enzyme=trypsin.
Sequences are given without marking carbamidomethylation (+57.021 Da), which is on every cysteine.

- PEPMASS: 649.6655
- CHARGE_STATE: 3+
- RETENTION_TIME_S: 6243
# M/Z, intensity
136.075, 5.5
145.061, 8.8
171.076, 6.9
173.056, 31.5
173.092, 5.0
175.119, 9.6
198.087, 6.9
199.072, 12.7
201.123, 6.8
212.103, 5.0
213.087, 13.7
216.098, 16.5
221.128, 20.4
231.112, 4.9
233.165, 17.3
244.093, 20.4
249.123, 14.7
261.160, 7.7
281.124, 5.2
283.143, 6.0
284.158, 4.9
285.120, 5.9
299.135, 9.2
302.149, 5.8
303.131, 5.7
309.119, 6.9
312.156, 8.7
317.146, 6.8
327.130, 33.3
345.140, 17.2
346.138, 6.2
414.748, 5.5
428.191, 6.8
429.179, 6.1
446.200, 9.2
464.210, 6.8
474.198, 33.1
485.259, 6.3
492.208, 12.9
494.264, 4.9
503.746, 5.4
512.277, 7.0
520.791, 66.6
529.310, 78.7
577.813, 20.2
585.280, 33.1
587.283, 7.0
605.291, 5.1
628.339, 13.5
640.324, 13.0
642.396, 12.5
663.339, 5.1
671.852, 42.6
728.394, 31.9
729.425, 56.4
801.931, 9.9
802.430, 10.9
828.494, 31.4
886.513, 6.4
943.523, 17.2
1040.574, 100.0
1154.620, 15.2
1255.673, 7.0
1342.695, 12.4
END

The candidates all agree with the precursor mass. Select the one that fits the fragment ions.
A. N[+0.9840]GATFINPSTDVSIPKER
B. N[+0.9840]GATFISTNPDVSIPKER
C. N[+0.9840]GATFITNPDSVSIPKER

B
Matches among the b and y ions: 16 for A, 22 for B and 15 for C.

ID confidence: 99%
Annotated peaks: 175.119 (y1); 529.310 (y4); 642.396 (y5); 729.425 (y6); 828.494 (y7); 414.748 (y7²⁺); 943.523 (y8); 1040.574 (y9); 520.791 (y9²⁺); 1154.620 (y10); 577.813 (y10²⁺); 1255.673 (y11); 628.339 (y11²⁺); 1342.695 (y12); 671.852 (y12²⁺); 728.394 (y13²⁺); 801.931 (y14²⁺); 173.056 (b2); 244.093 (b3); 345.140 (b4); 492.208 (b5); 605.291 (b6); 512.277 (y4-NH3); 663.339 (y12-NH3²⁺); 327.130 (b4-H2O); 474.198 (b5-H2O); 587.283 (b6-H2O); 145.061 (a2); 216.098 (a3); 317.146 (a4); 173.092 (internal AT); 201.123 (internal IS); 212.103 (internal NP); 213.087 (internal PD); 221.128 (internal TF-CO); 231.112 (internal TF-H2O); 233.165 (internal FI-CO); 249.123 (internal TF); 261.160 (internal FI); 285.120 (internal STN-H2O); 303.131 (internal STN); 312.156 (internal PDV); 802.430 (y14²⁺ iso1)